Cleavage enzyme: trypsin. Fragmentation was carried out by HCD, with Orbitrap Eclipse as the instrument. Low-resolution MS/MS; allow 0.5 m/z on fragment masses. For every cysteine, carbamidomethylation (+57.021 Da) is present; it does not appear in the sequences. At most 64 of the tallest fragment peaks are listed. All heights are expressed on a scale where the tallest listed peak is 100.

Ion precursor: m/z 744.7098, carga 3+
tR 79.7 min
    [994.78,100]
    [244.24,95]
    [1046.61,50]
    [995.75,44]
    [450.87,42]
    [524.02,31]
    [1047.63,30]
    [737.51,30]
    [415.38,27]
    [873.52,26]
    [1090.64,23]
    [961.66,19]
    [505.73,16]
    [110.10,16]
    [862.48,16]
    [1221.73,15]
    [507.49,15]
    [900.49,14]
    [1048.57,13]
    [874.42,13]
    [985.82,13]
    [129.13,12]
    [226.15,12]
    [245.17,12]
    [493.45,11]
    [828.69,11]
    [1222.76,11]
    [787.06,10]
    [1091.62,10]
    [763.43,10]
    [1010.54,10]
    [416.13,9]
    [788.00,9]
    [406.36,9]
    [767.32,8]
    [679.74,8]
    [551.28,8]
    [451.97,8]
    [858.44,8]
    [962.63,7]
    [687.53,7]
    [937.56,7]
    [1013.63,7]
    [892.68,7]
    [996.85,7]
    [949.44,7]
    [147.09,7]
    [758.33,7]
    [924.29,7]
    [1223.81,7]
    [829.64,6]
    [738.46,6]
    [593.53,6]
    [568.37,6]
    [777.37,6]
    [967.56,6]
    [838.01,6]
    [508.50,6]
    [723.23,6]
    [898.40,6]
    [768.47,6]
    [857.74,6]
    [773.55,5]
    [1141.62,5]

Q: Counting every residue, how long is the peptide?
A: It has 23 residues.

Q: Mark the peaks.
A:
ion	m/z
y1 +K	147.09
y4 +GLV	416.13
y8	858.44
y18++	838.01
y19++ +A	873.52
b2 +QP	226.15
b4++ +M(+15.99)N	244.24
b8	773.55
b11 +AAM	1046.61
b11++	524.02
b16++	723.23
b20++	937.56
y1-H2O	129.13
b11 13C	1047.63

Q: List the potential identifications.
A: QPM(+15.99)NAASGAAMSLAGAEKNGLVK
P(correct): 85%
Runners-up: QPMNAASGAAM(+15.99)SLAGAEKNGLVK - 10%